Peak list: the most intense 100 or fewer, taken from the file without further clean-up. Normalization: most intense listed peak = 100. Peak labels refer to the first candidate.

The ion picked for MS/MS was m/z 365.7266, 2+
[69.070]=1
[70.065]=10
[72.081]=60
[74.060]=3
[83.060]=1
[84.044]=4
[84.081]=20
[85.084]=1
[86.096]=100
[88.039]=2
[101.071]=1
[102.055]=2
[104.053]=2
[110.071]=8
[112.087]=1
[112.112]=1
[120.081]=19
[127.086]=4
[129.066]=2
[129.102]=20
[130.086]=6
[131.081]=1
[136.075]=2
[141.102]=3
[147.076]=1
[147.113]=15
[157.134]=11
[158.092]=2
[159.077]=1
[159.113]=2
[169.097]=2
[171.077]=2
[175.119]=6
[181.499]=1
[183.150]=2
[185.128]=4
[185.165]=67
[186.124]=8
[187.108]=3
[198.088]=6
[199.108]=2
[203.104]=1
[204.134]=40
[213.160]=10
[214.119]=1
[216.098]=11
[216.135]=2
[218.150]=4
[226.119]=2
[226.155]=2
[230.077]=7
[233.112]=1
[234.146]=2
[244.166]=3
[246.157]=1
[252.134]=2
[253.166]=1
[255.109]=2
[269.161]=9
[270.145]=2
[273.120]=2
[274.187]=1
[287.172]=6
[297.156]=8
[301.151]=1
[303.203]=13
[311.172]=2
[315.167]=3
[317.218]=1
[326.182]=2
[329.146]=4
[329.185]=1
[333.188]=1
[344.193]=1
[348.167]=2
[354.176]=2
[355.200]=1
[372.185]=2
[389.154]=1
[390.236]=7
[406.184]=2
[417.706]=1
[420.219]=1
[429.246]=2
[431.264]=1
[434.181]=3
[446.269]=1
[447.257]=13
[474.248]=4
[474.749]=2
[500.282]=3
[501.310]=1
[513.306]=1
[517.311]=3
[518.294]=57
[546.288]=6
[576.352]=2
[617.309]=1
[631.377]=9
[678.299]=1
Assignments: 147.113: y1, 204.134: y2, 303.203: y3, 390.236: y4, 447.257: y5, 518.294: y6, 631.377: y7, 213.160: b2, 129.102: y1-H2O, 130.086: y1-NH3, 186.124: y2-H2O, 187.108: y2-NH3, 429.246: y5-H2O, 500.282: y6-H2O, 185.165: a2, 101.071: internal-AG-CO, 129.066: internal-AG, 157.134: internal-IA-CO, 185.128: internal-IA, 198.088: internal-AGS-H2O, 216.098: internal-AGS, 301.151: internal-GSVG, 315.167: internal-AGSV, 329.185: internal-IAGS, 72.081: immonium V, 84.081: immonium K-NH3, 86.096: immonium L/I, 85.084: immonium K-NH3 isotope
Matches: {"VIAGSVGK": "99%"}
PTMs: none
Precursor mass error: +0.2 ppm
Explained intensity: 71%
Bond coverage: 7 of 7
Species: Toxoplasma gondii
Measured neutral mass: 729.439 Da

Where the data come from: Organism(s): Toxoplasma gondii ME49. Experimental condition: strain: ME49; extract: in-gel tryptic digest. The digesting enzyme was trypsin. The spectra were recorded on Orbitrap Eclipse.